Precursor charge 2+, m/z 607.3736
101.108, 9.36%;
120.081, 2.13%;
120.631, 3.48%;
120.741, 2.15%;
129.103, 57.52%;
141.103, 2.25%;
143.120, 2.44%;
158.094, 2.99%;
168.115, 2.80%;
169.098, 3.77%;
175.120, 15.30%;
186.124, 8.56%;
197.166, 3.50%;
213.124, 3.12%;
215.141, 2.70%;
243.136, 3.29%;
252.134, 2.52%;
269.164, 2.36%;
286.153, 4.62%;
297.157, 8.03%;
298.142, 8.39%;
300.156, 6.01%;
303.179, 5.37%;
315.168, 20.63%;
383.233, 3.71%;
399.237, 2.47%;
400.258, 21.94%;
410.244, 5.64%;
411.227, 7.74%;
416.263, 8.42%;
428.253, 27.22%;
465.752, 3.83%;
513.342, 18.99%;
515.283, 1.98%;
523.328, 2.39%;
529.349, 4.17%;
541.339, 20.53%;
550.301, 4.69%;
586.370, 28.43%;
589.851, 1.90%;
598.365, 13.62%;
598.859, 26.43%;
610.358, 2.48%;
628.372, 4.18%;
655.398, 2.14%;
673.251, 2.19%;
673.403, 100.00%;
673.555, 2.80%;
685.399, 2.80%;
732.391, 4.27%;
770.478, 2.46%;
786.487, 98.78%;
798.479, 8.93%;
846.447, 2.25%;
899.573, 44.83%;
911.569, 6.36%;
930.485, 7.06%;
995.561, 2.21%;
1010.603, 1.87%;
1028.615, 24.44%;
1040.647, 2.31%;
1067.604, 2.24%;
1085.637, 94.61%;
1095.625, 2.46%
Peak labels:
175.12 y1 +R
303.18 y2 +Q
416.26 y3 +I
529.35 y4 +I
586.37 y5 +G
673.40 y6 +S
786.49 y7 +I
899.57 y8 +I
1028.62 y9 +E
1085.64 y10 +G
186.12 b2 +KG
315.17 b3 +E
428.25 b4 +I
541.34 b5 +I
628.37 b6 +S
798.48 b8 +GI
911.57 b9 +I
158.09 y1-NH3
286.15 y2-NH3
399.24 y3-NH3
655.40 y6-H2O
1010.60 y9-H2O
168.12 b2-H2O
169.10 b2-NH3
297.16 b3-H2O
298.14 b3-NH3
410.24 b4-H2O
411.23 b4-NH3
523.33 b5-H2O
610.36 b6-H2O
101.11 a1
400.26 a4
513.34 a5
770.48 a8
598.37 precursor-H2O²⁺
598.86 precursor-NH3²⁺
215.14 int(EI-CO)
243.14 int(EI)
300.16 int(GEI)
Plausible peptides:
- KGEIISGIIQR: 99%
Molecular formula: C53H96N16O16
Calculated mass: 1212.7190 Da
Mass error: +11.2 ppm
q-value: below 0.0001
Precursor neutral mass: 1212.733 Da

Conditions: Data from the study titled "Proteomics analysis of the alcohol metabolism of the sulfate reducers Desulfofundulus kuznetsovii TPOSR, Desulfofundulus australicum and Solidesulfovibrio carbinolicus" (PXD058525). Experimental condition: material: cells; genotype: wild type; treatment: electron donor: ethanol; dose: 20 mM; medium: sulfate basal medium with cobalt and vitamin B12; time: mid-exponential phase. The proteins underwent trypsin digestion. Precursors were fragmented using HCD; instrument: Orbitrap Exploris 480.